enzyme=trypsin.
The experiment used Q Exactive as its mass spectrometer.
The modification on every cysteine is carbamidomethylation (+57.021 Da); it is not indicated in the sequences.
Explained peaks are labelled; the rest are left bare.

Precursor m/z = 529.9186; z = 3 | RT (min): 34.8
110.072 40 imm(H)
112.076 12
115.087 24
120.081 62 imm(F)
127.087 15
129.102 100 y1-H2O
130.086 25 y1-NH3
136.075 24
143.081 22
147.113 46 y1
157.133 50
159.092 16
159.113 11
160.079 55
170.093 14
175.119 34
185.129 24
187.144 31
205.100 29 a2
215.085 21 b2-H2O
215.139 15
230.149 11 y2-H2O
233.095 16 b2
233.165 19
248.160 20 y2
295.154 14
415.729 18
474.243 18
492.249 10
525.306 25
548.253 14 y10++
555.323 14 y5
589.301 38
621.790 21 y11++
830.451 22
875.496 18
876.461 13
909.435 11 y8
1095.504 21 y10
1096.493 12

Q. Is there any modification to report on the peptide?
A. None to report.

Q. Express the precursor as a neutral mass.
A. First m/z − 1.00728, then × 3: 1586.734 Da.

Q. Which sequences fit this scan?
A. MTIFGEGCHGHLTK
Confidence: 0.99